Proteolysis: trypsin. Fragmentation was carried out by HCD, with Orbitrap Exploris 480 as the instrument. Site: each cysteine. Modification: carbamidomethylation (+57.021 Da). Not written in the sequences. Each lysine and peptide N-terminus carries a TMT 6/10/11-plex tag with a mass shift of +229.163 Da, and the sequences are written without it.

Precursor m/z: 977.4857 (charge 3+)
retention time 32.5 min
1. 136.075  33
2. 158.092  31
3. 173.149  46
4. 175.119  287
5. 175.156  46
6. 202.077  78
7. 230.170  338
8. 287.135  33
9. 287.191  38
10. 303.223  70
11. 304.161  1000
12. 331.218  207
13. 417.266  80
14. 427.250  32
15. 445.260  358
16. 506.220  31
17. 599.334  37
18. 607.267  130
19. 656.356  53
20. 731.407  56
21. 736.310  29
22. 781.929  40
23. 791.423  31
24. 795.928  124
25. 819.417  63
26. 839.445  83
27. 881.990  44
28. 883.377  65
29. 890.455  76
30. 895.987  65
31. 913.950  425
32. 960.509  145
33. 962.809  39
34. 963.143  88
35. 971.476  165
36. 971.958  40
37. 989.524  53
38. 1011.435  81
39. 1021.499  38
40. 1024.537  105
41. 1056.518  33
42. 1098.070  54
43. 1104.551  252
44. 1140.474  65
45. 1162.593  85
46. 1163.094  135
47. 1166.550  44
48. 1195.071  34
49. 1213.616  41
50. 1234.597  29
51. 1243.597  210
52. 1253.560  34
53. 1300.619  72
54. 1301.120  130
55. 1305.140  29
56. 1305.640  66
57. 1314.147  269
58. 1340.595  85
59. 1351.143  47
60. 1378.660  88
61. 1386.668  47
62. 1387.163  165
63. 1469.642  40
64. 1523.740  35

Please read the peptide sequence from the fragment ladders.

In neutral form, the 3+ precursor at m/z 977.4857 has a mass of 2929.435 Da.

y fragments, read from the C-terminus, starting with one water and one proton (19.018):
y1 175.119: +156.101 = R
y2 304.161: +129.042 = E
y4 506.220: +202.059 = a gap that may be A + M, or D + S (this step gives no order)
y5 607.267: +101.047 = T
y6 736.310: +129.043 = E
y7 883.377: +147.067 = F
y8 1011.435: +128.058 = Q
y9 1140.474: +129.039 = E
y10 1253.560: +113.086 = L/I
y11 1340.595: +87.035 = S
y12 1469.642: +129.047 = E
From the last y ion to the whole peptide (MH+): 1460.80 = a gap, not read here

b ladder, read from the N-terminal end, beginning with a proton (1.007):
b1 331.218: +330.211 = T with the terminal +229.16
b2 445.260: +114.042 = N
b4 599.334: +154.074 = a gap that may be G + P (this step gives no order)
b5 656.356: +57.022 = G
b6 819.417: +163.061 = Y
b7 890.455: +71.038 = A
b8 989.524: +99.069 = V
b9 1104.551: +115.027 = D

b 1104.551 plus y 1469.642 differs from the neutral mass plus two protons by 357.26 = K(+229.16)

What the steps support is TN[154.074 Da]GYAVDKESLEQFET[202.059 Da]ER; they leave the rest open. Leu and Ile weigh the same, so both are written L.

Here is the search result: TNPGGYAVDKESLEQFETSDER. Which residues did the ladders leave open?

- PG: calculated 154.074, observed 154.074
- SD: calculated 202.059, observed 202.059
Whole peptide: calculated 2929.435 Da, measured 2929.435.

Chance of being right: 99%
Explained peaks: {"y2": 304.161, "y13 2+": 913.950, "b2": 445.260, "tag ion": 230.170, "y1": 175.119, "b20 2+": 1314.147, "b9": 1104.551, "y20 2+": 1243.597, "b1": 331.218, "b14 2+": 960.509, "b17 2+ iso1": 1163.094, "y5": 607.267, "y21 2+ iso1": 1301.120, "b11 2+": 795.928, "b15 2+": 1024.537, "b21 2+": 1378.660, "b17 2+": 1162.593, "y11": 1340.595, "b12 2+": 839.445, "y8": 1011.435, "a2": 417.266, "b7": 890.455, "y21 2+": 1300.619, "a1": 303.223, "b20-NH3 2+": 1305.640, "y7": 883.377, "b13 2+": 895.987, "y9": 1140.474, "b6": 819.417, "b10 2+": 731.407, "b16 2+": 1098.070, "b8": 989.524, "b5": 656.356, "y18 2+": 1166.550, "y12": 1469.642, "b4": 599.334, "y19 2+": 1195.071, "y10": 1253.560, "y2-NH3": 287.135, "y16 2+": 1056.518, "imm. Y": 136.075, "b2-H2O": 427.250, "y4": 506.220, "a6": 791.423, "y1-NH3": 158.092, "b20-H2O 2+": 1305.140, "y6": 736.310, "y20-H2O 2+": 1234.597}